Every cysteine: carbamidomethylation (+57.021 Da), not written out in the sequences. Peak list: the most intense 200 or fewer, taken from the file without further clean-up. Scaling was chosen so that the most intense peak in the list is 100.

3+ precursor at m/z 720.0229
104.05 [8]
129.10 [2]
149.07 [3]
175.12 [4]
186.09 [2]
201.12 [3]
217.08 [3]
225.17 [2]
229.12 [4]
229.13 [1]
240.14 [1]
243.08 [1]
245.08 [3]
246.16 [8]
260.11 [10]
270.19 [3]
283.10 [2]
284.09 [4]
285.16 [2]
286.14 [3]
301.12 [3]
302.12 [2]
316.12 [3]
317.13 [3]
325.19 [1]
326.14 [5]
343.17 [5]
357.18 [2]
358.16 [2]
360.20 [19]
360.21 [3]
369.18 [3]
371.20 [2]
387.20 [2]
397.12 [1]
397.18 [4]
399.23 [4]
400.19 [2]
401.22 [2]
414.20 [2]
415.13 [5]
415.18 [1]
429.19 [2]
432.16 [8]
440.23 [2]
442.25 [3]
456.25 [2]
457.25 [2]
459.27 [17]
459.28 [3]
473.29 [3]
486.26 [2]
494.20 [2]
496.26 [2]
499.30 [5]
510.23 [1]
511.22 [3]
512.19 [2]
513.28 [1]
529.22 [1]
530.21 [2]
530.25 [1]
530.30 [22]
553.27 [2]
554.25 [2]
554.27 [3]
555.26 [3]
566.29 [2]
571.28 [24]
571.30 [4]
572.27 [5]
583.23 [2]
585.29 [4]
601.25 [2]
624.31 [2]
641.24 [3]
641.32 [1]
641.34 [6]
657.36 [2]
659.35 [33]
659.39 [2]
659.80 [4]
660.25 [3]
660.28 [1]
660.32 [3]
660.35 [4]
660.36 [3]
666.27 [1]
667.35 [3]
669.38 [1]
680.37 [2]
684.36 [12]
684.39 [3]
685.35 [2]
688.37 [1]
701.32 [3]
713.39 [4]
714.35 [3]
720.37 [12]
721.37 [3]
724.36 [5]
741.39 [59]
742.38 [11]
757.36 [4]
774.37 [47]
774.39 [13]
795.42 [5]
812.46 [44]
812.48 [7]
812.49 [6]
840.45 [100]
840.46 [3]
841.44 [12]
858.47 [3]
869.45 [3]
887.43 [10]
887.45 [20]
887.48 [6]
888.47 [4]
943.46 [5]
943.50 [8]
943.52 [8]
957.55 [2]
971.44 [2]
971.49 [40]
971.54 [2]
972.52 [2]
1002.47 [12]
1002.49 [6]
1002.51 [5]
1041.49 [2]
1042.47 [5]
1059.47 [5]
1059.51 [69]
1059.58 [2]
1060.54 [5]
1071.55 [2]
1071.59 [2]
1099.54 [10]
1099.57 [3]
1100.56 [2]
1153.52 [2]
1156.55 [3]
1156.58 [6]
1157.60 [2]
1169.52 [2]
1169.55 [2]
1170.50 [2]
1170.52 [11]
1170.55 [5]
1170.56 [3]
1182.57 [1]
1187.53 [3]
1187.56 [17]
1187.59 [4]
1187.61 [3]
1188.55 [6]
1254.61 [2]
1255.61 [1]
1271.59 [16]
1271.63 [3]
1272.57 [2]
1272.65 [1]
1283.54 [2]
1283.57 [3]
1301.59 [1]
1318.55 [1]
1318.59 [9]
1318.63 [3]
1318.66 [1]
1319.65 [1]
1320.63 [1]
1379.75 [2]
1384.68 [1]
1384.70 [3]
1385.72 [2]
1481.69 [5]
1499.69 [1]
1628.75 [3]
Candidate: RLEGDIGVMQGDLDEAVNAR
ID confidence: 0.99
Elemental formula: C88H148N28O33S
Calculated monoisotopic mass: 2157.0484 Da
Error: -0.7 ppm
Labelled peaks:
- y1, 175.12
- y2, 246.16
- y3, 360.20
- y4, 459.27
- y5, 530.30
- y6, 659.35
- y7, 774.37
- y8, 887.45
- y9, 1002.49
- y10, 1059.51
- y10²⁺, 530.25
- y11, 1187.56
- y12, 1318.59
- y12²⁺, 659.80
- b2, 270.19
- b3, 399.23
- b4, 456.25
- b5, 571.28
- b5²⁺, 286.14
- b6, 684.36
- b7, 741.39
- b7²⁺, 371.20
- b8, 840.45
- b9, 971.49
- b10, 1099.54
- b11, 1156.58
- b12, 1271.59
- b13, 1384.70
- b14, 1499.69
- b15, 1628.75
- y3-NH3, 343.17
- y5-NH3, 513.28
- y6-H2O, 641.34
- y7-NH3, 757.36
- y8-H2O, 869.45
- y10-H2O, 1041.49
- y10-NH3, 1042.47
- y11-H2O, 1169.55
- y11-NH3, 1170.52
- y12-NH3, 1301.59
- b5-H2O, 553.27
- b5-NH3, 554.25
- b6-NH3, 667.35
- b7-NH3, 724.36
- b14-H2O, 1481.69
- a7, 713.39
- a8, 812.46
- a9, 943.50
- prec-NH3³⁺, 714.35
- int. QG, 186.09
- int. DI-CO, 201.12
- int. DI, 229.12
- int. DE, 245.08
- int. QGD, 301.12
- int. MQG, 317.13
- int. IGVM, 401.22
- int. QGDL, 414.20
- int. LEGD, 415.18
- int. LDEA, 429.19
- int. MQGD, 432.16
- immonium M, 104.05
- b13+i, 1385.72

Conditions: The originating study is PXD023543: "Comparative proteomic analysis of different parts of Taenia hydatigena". The sample was sourced from Taenia hydatigena. The study compares the proteomes of two parts of the larval cyst (Cysticercus tenuicollis) of the canine tapeworm Taenia hydatigena: the scolex (CS) and the cyst without the scolex (CWS). The cysts were collected from the mesentery of slaughtered sheep and profiled by label-free LC-MS/MS, with selected proteins validated by Western blotting. The peptides come from proteins digested with trypsin. For these measurements the instrument was TripleTOF 5600.